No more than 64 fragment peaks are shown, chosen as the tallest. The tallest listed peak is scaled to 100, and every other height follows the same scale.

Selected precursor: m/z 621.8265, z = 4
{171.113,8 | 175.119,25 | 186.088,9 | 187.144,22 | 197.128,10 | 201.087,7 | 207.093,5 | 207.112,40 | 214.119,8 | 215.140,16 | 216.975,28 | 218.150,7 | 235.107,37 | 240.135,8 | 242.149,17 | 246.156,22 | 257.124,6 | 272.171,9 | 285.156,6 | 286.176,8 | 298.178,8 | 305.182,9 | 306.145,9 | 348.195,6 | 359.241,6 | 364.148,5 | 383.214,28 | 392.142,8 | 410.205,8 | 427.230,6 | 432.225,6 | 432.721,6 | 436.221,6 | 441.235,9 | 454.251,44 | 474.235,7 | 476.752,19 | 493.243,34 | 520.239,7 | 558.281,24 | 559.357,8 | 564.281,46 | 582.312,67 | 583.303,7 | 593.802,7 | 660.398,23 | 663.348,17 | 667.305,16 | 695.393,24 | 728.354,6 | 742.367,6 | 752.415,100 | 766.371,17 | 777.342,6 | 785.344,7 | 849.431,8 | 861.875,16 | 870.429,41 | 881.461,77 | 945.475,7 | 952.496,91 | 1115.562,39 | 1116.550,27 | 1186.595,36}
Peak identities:
m/z 175.119: y1 +R
m/z 246.156: y2 +A
m/z 383.214: y3 +H
m/z 454.251: y4 +A
m/z 582.312: y5 +Q
m/z 695.393: y6 +L
m/z 752.415: y7 +G
m/z 881.461: y8 +E
m/z 441.235: y8(2+)
m/z 952.496: y9 +A
m/z 476.752: y9(2+)
m/z 1115.562: y10 +Y
m/z 558.281: y10(2+)
m/z 1186.595: y11 +A
m/z 593.802: y11(2+)
m/z 242.149: b3 +AAV
m/z 427.230: b5 +NA
m/z 870.429: b9
m/z 432.225: y8-H2O(2+)
m/z 432.721: y8-NH3(2+)
m/z 410.205: b5-NH3
m/z 171.113: int. AV
m/z 186.088: int. NA
m/z 187.144: int. IT-CO
m/z 197.128: int. IT-H2O
m/z 201.087: int. AE
m/z 207.112: int. AY-CO
m/z 214.119: int. VN
m/z 215.140: int. IT
m/z 235.107: int. AY
m/z 257.124: int. NAA
m/z 285.156: int. AVN
m/z 286.176: int. TLA
m/z 306.145: int. AYA
m/z 364.148: int. YAE
Candidate sequences:
  AAVNAAEKDITTLAYAEGLQAHAR: 99%
Chemical formula: C107H174N32O36
Calculated mass: 2483.2769 Da
Precursor mass error: +0.0 ppm
Matched intensity: 71%
Cleavages seen: 14 of 23
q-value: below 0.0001
Observed mass: 2483.277 Da
Stretches of unproven order: A1-V3, N4-A5, A6-D9, I10-L13

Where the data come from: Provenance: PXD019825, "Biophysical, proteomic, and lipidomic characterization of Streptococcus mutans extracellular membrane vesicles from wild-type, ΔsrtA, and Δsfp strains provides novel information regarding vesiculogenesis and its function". Derived from Streptococcus mutans serotype C. Experimental condition: material: cytoplasmic membrane; medium: Terleckyj defined medium; genotype: srtA deletion. Enzymatic digestion was performed using trypsin. MS/MS acquired on Q Exactive HF.